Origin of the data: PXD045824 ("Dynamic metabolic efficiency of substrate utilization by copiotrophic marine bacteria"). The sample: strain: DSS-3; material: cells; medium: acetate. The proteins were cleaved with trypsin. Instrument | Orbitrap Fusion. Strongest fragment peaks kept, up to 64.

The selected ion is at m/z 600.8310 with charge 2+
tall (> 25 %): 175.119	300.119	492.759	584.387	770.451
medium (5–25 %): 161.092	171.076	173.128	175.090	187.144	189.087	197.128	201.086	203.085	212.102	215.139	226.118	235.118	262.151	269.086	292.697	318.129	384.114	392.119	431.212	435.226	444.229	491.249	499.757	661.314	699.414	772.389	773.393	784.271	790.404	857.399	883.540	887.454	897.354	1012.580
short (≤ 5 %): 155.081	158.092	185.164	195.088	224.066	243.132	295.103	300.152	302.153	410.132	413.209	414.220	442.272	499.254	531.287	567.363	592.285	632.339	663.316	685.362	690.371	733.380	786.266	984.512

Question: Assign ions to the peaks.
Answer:
175.119,y1 +R
584.387,y5
292.697,y5++
699.414,y6 +D
770.451,y7 +A
883.540,y8 +L
442.272,y8++
1012.580,y9 +E
189.087,b2 +ST
318.129,b3 +E
431.212,b4 +L
158.092,y1-NH3
567.363,y5-NH3
171.076,b2-H2O
300.119,b3-H2O
161.092,a2
215.139,int(EL-CO)
243.132,int(EL)
300.152,int(LAD)

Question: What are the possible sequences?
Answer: STELADPALKR
Confidence: 0.99

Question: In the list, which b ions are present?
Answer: b2, b3 and b4.

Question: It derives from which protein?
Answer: Peptidase, M48 family (SPO2517, Q5LQH3, Ruegeria pomeroyi), residues 33 to 43.

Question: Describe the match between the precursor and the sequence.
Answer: -3.0 ppm, based on a calculated m/z of 600.8328.